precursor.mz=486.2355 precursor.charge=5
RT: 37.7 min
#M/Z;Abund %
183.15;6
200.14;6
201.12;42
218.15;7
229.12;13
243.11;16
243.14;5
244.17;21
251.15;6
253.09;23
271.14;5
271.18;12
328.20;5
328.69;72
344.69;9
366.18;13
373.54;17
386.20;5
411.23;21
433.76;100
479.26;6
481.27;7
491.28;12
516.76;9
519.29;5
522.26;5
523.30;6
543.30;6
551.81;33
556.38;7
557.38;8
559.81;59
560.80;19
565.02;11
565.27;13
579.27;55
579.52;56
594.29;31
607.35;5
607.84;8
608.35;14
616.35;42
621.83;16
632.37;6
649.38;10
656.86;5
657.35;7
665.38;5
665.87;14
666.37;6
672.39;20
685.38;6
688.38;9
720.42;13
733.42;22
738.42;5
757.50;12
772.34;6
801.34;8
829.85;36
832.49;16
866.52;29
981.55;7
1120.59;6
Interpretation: LGGDDEERESSLRPDDDRIPR [low]
Precursor neutral mass: 2426.141 Da
Assignments: 200.14 is a3, 271.18 is y4++, 328.69 is y5++, 386.20 is y6++
Likely co-fragmented peptide: AGNLGGGVVTIERSK (3+), giving 243.11 is b3, 519.29 is y4, 632.37 is y5, 733.42 is y6, 832.49 is y7

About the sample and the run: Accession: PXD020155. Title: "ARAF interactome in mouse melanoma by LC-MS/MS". Taxonomy: Mus musculus. Recorded for this sample: strain: NRAS-mutated mouse melanoma cells; material: cultured melanoma cells; medium: HAM F-12 with 10% fetal bovine serum; extract: anti-ARAF immunoprecipitation, on-bead tryptic digest. Cleavage enzyme: trypsin. Data were collected with HCD fragmentation on Q Exactive HF-X.